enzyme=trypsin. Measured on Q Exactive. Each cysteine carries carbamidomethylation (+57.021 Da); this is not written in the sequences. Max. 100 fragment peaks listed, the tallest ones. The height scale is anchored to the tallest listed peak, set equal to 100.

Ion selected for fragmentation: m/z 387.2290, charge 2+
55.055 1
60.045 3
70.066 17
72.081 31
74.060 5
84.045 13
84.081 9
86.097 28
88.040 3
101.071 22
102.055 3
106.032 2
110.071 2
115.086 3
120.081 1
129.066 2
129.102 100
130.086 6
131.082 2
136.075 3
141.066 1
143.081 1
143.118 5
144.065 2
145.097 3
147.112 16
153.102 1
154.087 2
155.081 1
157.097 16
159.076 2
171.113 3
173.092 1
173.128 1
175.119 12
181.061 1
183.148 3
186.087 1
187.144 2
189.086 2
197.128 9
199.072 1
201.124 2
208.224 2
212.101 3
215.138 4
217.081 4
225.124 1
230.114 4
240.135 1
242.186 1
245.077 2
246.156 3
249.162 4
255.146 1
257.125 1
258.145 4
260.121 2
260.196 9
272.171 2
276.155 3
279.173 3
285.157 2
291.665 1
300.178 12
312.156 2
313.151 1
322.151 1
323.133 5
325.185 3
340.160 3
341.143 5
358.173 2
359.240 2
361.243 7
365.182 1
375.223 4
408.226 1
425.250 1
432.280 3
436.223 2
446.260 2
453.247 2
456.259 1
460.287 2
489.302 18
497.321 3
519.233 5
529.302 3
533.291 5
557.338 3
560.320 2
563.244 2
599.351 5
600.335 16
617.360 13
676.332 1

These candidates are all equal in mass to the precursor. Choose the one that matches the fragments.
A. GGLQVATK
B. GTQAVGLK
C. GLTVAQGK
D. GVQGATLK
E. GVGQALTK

It is D, GVQGATLK.

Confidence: 99%
Fragment assignments: 72.081: imm. V | 74.060: imm. T | 84.045: imm. Q-NH3 | 84.081: imm. K-NH3 | 86.097: imm. L/I | 101.071: imm. Q | 129.066: int. GA | 129.102: a2 | 130.086: y1-NH3 | 145.097: int. AT-CO | 147.112: y1 | 155.081: int. AT-H2O | 157.097: b2 | 173.092: int. AT | 186.087: int. QG | 187.144: int. TL-CO | 197.128: int. TL-H2O | 212.101: int. GAT-H2O | 215.138: int. TL | 230.114: int. GAT | 242.186: y2-H2O | 257.125: int. QGA | 260.196: y2 | 285.157: b3 | 300.178: y6-H2O^2 | 358.173: int. QGAT | 361.243: y3 | 432.280: y4 | 489.302: y5 | 599.351: y6-H2O | 600.335: y6-NH3 | 617.360: y6